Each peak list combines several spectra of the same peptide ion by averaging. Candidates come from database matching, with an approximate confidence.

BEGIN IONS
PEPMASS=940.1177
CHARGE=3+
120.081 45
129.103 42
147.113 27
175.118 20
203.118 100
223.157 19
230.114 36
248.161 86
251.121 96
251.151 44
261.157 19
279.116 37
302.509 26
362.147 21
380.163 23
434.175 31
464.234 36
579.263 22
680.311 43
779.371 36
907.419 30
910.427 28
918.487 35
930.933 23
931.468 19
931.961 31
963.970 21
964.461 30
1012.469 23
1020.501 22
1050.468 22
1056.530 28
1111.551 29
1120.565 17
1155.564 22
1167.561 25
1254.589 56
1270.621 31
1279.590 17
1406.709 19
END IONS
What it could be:
* FMTEAQALLHGDLHSGSIMVTDTDTK (secure)
Mods: none; Backbone bonds with an ion: 14 of 25; Order taken from the database: F1-M2, A5-L8, H10-H14, G16-I18, T23-D24
Interpreted peaks:
* 120.081 = immonium F
* 129.103 = y_1-H2O
* 147.113 = y_1
* 223.157 = int LH-CO
* 248.161 = y_2
* 251.121 = a_2
* 251.151 = int LH
* 279.116 = b_2
* 362.147 = b_3-H2O
* 380.163 = b_3
* 464.234 = y_4
* 579.263 = y_5
* 680.311 = y_6
* 779.371 = y_7
* 907.419 = y_17(2+)
* 910.427 = y_8
* 963.970 = y_18(2+)
* 964.461 = y_18(2+) 13C
* 1020.501 = b_19(2+)
* 1111.551 = b_21-H2O(2+)
* 1120.565 = b_21(2+)
* 1155.564 = y_22(2+)
* 1167.561 = y_11
* 1254.589 = y_12
* 1270.621 = y_24(2+)

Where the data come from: This sample is of Escherichia coli origin. Peptide fragmentation: HCD.